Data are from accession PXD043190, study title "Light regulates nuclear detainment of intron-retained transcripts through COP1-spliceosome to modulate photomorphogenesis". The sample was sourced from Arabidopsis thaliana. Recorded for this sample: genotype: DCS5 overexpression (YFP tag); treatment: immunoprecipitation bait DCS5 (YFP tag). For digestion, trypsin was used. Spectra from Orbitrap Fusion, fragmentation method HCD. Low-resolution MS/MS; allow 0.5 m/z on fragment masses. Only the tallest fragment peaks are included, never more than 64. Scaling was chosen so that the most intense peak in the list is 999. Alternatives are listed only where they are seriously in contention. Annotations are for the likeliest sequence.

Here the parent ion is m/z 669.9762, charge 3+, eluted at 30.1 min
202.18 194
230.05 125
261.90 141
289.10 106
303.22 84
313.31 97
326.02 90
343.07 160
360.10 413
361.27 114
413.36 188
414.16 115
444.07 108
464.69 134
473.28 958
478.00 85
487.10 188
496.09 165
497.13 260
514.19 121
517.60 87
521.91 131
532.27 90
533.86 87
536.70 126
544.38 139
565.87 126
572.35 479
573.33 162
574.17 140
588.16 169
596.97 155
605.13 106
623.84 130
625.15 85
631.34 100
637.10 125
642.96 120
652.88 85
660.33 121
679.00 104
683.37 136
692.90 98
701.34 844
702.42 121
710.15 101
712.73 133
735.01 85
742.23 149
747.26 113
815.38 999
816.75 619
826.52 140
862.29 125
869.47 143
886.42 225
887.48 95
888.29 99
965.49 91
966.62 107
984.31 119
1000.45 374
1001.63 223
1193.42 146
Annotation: {"289.10": "y2 +NR", "360.10": "y3 +A", "473.28": "y4 +I", "572.35": "y5 +V", "701.34": "y6 +E", "815.38": "y7 +N", "886.42": "y8 +A", "1000.45": "y9 +N", "631.34": "y11^2+ +NM[Oxidation]", "230.05": "b2 +QT", "532.27": "b6", "660.33": "b7 +Q", "747.26": "b8 +S", "1193.42": "b12", "683.37": "y6-H2O", "514.19": "b6-H2O", "588.16": "b12-H2O^2+", "361.27": "y3 isotope", "573.33": "y5 isotope", "702.42": "y6 isotope", "887.48": "y8 isotope", "1001.63": "y9 isotope"}
Possible sequences:
  QTGSGTQSNM[Oxidation]NANEVIANR	99%
Modifications: oxidation on M10; Formula: C77H130N28O33S; Theoretical neutral mass: 2006.9076 Da; Precursor mass error: -0.4 ppm; Backbone bonds with an ion: 12 of 18; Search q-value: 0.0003; Observed mass: 2006.907 Da; Residues whose order the peaks leave open: Q1-T2, G3-T6, N9-M10, N18-R19